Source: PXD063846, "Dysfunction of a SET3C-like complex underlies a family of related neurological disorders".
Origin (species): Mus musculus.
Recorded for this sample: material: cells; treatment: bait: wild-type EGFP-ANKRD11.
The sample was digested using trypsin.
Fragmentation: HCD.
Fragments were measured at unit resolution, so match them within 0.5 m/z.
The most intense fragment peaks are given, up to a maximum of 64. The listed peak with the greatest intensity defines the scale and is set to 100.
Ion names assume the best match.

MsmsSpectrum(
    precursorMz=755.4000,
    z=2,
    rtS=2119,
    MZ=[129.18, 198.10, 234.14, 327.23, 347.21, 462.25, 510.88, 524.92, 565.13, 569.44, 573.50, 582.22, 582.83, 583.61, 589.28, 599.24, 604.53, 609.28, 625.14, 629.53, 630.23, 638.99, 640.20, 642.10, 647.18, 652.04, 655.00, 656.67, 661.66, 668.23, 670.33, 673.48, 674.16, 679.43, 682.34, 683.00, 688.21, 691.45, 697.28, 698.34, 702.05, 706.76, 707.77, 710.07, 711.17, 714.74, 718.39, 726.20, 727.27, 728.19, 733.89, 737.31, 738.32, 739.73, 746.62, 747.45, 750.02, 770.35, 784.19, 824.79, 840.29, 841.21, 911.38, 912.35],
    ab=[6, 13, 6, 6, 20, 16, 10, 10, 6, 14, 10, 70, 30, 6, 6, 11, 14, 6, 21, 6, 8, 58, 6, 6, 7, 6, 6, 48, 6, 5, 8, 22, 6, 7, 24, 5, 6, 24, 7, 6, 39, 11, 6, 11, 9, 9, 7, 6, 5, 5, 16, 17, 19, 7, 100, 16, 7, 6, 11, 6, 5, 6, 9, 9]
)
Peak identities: {"y2 +SK": 234.14, "y3 +L": 347.21, "y4 +D": 462.25, "y5 +H": 599.24, "y6 +A": 670.33, "y7 +N": 784.19, "b5": 589.28, "b6 +H": 726.20, "b7 +N": 840.29, "b8 +A": 911.38, "b9^2 +H": 524.92, "b11^2 +DL": 638.99, "b12^2 +S": 682.34, "b10^2 or y5-NH3": 582.22, "precursor-H2O^2": 746.62}
Putative peptide: RITAFHNAHDLSK
Probability correct: 99%
Mods: none
Molecular formula: C66H104N22O19
Calculated monoisotopic mass: 1508.7848 Da
Error: +0.4 ppm
Intensity explained: 40%
Bond coverage: 8 of 12
Measured neutral mass: 1508.785 Da
Order not fixed by the main ion series: R1-F5